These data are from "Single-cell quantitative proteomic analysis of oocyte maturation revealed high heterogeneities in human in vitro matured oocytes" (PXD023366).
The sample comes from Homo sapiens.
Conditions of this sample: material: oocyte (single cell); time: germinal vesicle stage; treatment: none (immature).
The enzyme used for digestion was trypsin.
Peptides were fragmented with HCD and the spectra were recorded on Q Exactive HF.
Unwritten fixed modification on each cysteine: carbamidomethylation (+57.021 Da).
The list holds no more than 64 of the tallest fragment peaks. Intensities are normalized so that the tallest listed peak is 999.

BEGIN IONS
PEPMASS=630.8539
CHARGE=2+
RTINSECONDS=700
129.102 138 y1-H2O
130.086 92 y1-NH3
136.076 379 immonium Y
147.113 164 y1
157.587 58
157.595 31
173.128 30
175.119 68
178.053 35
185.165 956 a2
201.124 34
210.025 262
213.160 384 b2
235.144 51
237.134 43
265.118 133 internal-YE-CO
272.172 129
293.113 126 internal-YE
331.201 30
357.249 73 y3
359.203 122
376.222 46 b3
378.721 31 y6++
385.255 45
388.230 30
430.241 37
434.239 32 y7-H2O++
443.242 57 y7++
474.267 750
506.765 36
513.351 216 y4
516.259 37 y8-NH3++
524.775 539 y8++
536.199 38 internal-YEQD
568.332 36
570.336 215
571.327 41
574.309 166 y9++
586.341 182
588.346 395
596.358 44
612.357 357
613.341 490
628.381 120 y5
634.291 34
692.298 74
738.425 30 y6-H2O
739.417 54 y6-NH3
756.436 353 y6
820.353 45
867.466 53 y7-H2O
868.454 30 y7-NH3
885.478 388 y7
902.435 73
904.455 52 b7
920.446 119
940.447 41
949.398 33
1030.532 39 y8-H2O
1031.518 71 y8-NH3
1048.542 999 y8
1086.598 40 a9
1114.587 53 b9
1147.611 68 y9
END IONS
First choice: LVYEQDRPLK
How sure: 0.99
Chemical formula: C57H93N15O17
Backbone bonds with an ion: 8 of 9
Cleavage: one end was not made by the enzyme
Order not shown by the fragments: P8-L9